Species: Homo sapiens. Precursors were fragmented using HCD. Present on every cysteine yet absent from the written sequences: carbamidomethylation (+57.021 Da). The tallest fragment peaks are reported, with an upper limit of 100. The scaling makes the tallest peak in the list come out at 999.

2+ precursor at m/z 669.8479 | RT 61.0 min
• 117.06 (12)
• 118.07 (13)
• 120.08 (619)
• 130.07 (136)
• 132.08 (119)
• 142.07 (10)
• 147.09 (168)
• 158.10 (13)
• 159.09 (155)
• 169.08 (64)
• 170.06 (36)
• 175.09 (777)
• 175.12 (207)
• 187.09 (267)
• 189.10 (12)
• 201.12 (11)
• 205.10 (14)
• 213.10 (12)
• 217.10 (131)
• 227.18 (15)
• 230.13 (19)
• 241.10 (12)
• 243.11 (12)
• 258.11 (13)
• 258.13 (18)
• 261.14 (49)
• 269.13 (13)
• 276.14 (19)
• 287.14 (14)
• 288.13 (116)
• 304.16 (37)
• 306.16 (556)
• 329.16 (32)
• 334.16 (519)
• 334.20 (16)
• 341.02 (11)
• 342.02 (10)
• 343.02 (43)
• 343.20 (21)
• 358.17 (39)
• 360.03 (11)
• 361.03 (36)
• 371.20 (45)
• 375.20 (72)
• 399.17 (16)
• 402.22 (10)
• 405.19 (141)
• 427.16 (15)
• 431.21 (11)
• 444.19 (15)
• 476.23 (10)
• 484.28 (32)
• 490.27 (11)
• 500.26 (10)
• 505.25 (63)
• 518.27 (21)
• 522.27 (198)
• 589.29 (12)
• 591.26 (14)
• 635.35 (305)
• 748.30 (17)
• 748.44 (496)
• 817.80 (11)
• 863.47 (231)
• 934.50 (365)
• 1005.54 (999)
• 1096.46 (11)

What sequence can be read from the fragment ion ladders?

The precursor at m/z 669.8479 with charge 2+ has a neutral mass of 1337.681 Da.

y ions, from the C-terminus, starting at water plus a proton (19.018):
y1 175.12: +156.10 = R
y2 304.16: +129.04 = E
y3 375.20: +71.04 = A
y4 522.27: +147.07 = F
y5 635.35: +113.08 = L/I
y6 748.44: +113.09 = L/I
y7 863.47: +115.03 = D
y8 934.50: +71.03 = A
y9 1005.54: +71.04 = A
How far from the last y ion to MH+? 333.15 = a gap that may be F + W (this step gives no order)

Starting from a proton (1.007), the b series reads from the N-terminus:
b2 334.16: +333.15 = a gap that may be F + W (this step gives no order)
b3 405.19: +71.03 = A
b4 476.23: +71.04 = A
b5 591.26: +115.03 = D

The steps fix <333.15>AADLLFAER, where a mass stands for residues that they leave open. Leu and Ile weigh the same, so both are written L.

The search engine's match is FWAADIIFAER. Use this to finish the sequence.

333.15 = FW (calculated 333.148)
The peptide's calculated mass is 1337.677 Da.

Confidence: 99%
Assigned peaks:
1005.54,y_9
120.08,immonium F
306.16,a_2
334.16,b_2
748.44,y_6
934.50,y_8
635.35,y_5
863.47,y_7
175.12,y_1
522.27,y_4
159.09,immonium W
405.19,b_3
375.20,y_3
505.25,y_4-17
371.20,AADI internal
358.17,y_3-17
304.16,y_2
329.16,WAA internal
227.18,II internal
444.19,WAAD internal
591.26,b_5
287.14,y_2-17
158.10,y_1-17
476.23,b_4